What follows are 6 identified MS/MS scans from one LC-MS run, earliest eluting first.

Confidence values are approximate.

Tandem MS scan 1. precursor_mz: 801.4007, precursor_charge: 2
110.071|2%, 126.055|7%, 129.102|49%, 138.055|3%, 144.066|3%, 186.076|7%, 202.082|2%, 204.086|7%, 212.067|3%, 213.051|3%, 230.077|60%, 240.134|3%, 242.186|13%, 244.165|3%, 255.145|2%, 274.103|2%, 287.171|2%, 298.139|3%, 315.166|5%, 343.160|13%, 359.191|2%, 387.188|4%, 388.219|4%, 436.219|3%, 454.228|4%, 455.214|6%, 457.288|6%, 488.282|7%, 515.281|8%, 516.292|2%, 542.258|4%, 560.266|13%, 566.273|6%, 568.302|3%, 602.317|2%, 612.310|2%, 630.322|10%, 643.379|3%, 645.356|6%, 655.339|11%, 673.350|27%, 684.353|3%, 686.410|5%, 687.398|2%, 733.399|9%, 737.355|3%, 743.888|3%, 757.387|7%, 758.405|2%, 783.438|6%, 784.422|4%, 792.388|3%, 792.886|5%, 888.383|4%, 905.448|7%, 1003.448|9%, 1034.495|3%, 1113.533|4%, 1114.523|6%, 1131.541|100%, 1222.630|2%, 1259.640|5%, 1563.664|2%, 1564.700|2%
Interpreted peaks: 244.165 y2 +PK, 457.288 y4 +GR, 733.399 y6 +FE, 905.448 y8 +GD, 1034.495 y9 +E, 1131.541 y10 +P, 566.273 y10(2+), 1259.640 y11 +K, 630.322 y11(2+), 743.888 y13(2+) +NL, 230.077 b2 +DN, 343.160 b3 +L, 568.302 b5 +KP, 129.102 y1-H2O, 1113.533 y10-H2O, 1114.523 y10-NH3, 212.067 b2-H2O, 213.051 b2-NH3, 454.228 b4-NH3, 202.082 a2, 315.166 a3, 792.388 precursor-H2O(2+), 792.886 precursor-NH3(2+), 242.186 int(LK)
Shortlist:
1) DNLKPEGDFEGRPK, 99%
Modifications: none
Formula: C69H108N20O24
Bond coverage: 9 of 13

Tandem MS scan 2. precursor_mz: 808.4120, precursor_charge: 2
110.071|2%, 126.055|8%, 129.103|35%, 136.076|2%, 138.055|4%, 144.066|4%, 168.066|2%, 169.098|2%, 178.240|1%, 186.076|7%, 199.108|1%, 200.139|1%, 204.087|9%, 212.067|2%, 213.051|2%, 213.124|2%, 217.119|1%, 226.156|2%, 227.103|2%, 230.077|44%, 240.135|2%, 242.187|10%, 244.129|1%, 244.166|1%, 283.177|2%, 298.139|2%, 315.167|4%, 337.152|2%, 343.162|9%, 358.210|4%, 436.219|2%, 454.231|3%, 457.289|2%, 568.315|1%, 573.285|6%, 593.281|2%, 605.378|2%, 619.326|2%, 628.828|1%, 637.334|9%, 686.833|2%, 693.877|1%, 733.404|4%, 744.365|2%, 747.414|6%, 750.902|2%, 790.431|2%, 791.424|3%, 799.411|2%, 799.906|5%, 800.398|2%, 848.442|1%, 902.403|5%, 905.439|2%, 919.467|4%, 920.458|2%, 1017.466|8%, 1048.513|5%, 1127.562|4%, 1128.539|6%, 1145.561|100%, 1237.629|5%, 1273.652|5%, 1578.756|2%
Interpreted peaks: 244.166 y2 +PK, 457.289 y4 +GR, 733.404 y6 +FE, 919.467 y8 +GE, 1048.513 y9 +E, 1145.561 y10 +P, 573.285 y10(2+), 1273.652 y11 +K, 637.334 y11(2+), 693.877 y12(2+) +L, 750.902 y13(2+) +N, 230.077 b2 +DN, 343.162 b3 +L, 568.315 b5 +KP, 686.833 b12(2+), 129.103 y1-H2O, 226.156 y2-H2O, 1127.562 y10-H2O, 1128.539 y10-NH3, 628.828 y11-NH3(2+), 212.067 b2-H2O, 213.051 b2-NH3, 454.231 b4-NH3, 315.167 a3, 799.411 precursor-H2O(2+), 799.906 precursor-NH3(2+), 199.108 int(PE-CO), 227.103 int(PE), 242.187 int(LK)
Shortlist:
1) DNLKPEGEFEGRPK, 99%
Modifications: none
Formula: C70H110N20O24
Bond coverage: 9 of 13

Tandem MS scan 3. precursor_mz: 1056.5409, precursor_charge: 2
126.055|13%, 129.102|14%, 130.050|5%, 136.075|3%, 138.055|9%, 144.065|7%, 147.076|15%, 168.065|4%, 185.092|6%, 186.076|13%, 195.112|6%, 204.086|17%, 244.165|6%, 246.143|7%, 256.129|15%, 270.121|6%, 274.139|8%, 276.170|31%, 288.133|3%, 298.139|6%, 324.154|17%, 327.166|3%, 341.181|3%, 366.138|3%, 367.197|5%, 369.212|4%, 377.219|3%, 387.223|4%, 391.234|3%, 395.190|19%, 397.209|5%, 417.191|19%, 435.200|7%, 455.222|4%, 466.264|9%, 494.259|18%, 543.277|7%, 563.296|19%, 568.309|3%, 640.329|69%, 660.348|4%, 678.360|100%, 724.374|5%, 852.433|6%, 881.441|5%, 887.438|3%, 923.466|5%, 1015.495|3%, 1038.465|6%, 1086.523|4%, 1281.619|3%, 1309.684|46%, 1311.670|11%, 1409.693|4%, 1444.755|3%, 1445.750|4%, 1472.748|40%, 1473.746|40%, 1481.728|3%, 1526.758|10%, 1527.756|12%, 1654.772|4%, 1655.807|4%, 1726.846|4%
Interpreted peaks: 147.076 y1 +Q, 246.143 y2 +V, 543.277 y5 +PEA, 640.329 y6 +P, 1526.758 y14, 274.139 b3 +TTA, 387.223 b4 +I, 1309.684 b14, 1472.748 b15 +Y, 130.050 y1-NH3, 185.092 b2-H2O, 256.129 b3-H2O, 369.212 b4-H2O, 568.309 b7-H2O, 1444.755 a15, 298.139 int(PEA), 324.154 int(PPE), 395.190 int(PPEA), 397.209 int(PEAV), 494.259 int(PPEAV), 136.075 imm. Y, 1445.750 a15 13C, 1473.746 b15 13C, 1527.756 y14 13C
Shortlist:
1) TTAIAGAPIRGNADYPPEAVQ, 90%
Modifications: none
Formula: C92H146N26O31
Bond coverage: 8 of 20

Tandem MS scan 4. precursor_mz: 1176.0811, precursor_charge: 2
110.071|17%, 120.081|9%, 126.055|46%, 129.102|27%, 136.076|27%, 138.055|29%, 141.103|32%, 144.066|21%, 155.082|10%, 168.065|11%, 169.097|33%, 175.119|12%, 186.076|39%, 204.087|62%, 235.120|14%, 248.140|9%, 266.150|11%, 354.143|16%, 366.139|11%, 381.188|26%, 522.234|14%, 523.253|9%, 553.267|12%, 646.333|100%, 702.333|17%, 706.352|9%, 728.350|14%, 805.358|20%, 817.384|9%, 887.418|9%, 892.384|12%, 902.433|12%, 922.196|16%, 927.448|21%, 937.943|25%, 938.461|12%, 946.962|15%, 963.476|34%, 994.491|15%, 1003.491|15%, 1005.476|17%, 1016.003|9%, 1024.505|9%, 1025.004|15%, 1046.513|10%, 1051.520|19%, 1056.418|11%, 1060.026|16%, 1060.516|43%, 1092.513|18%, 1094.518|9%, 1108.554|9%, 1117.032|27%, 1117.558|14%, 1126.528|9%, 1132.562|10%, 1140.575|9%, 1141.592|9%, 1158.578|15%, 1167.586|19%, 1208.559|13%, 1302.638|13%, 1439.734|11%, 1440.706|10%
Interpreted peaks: 1140.575 y21(2+), 169.097 b2 +AP, 266.150 b3 +P, 553.267 b6 +TAD, 805.358 b8 +HD, 892.384 b9 +S, 1005.476 b10 +I, 1092.513 b11 +S, 1302.638 b13 +PL, 1439.734 b14 +H, 1060.026 b20(2+), 248.140 b3-H2O, 1051.520 b20-NH3(2+), 141.103 a2, 1167.586 precursor-NH3(2+), 522.234 int(PTADH), 110.071 imm. H, 136.076 imm. Y
Shortlist:
1) APPTADHDSISPLHTSYTLNLT, 90%
Modifications: none
Formula: C103H159N27O36
Bond coverage: 11 of 21

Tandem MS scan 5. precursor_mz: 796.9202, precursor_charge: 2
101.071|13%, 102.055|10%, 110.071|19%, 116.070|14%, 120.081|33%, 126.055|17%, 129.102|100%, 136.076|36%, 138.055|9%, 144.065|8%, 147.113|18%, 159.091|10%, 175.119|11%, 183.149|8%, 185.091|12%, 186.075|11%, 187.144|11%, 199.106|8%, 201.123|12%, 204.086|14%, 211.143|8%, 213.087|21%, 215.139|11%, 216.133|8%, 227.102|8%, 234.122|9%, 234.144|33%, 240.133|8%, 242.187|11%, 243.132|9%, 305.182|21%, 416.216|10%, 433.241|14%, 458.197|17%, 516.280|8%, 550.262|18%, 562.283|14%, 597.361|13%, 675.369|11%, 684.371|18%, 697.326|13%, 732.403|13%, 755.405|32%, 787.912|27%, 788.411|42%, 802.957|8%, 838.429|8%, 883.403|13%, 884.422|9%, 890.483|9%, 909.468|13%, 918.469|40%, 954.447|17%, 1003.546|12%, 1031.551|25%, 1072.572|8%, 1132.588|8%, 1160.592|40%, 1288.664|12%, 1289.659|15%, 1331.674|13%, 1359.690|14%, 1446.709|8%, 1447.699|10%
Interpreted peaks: 147.113 y1 +K, 234.144 y2 +S, 305.182 y3 +A, 433.241 y4 +Q, 562.283 y5 +E, 675.369 y6 +L, 838.429 y7 +Y, 909.468 y8 +A, 732.403 y13(2+), 458.197 b4, 684.371 b6 +LI, 755.405 b7 +A, 918.469 b8 +Y, 1031.551 b9 +L, 516.280 b9(2+), 1160.592 b10 +E, 1288.664 b11 +Q, 1359.690 b12 +A, 1446.709 b13 +S, 129.102 y1-H2O, 216.133 y2-H2O, 416.216 y4-NH3, 1289.659 y12-H2O, 102.055 a1, 787.912 precursor-H2O(2+), 788.411 precursor-NH3(2+), 215.139 int(LE-CO), 243.132 int(LE), 101.071 imm. Q, 136.076 imm. Y
Shortlist:
1) ERGDLIAYLEQASK, 99%
Modifications: none
Formula: C69H113N19O24
Bond coverage: 10 of 13

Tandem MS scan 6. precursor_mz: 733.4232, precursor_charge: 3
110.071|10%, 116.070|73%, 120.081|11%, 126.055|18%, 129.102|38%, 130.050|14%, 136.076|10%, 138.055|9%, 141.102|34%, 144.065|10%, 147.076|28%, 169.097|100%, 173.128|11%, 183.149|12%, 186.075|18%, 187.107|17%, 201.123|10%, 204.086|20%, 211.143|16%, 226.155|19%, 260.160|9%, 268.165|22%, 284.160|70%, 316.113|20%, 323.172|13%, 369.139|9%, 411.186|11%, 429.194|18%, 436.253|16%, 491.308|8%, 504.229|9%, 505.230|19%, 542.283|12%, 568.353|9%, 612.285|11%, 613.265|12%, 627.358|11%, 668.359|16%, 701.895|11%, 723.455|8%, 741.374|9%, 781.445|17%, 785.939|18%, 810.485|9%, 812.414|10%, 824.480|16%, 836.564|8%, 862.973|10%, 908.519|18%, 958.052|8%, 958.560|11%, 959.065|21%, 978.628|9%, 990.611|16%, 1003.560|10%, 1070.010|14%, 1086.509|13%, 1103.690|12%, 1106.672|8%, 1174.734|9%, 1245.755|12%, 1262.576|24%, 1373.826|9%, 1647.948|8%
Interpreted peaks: 116.070 y1 +P, 187.107 y2 +A, 284.160 y3 +P, 316.113 b3 +EDA, 429.194 b4 +L, 542.283 b5 +L, 741.374 b7 +QA, 812.414 b8 +A, 1647.948 b17, 824.480 b17(2+), 908.519 b19(2+) +PA, 958.052 b20(2+) +V, 169.097 y2-H2O, 411.186 b4-H2O, 268.165 int(PAV), 436.253 int(PAVPA), 958.560 b20(2+) 13C, 959.065 b20(2+) 13C2
Shortlist:
1) EDALLQAALGKKAAPAVPAVPAP, 90%
Modifications: none
Formula: C100H168N26O29
Bond coverage: 10 of 22

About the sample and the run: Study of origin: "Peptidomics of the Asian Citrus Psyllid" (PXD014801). Material from Diaphorina citri was analysed. The peptides were not produced by a protease digestion step. Instrument | Orbitrap Fusion Lumos.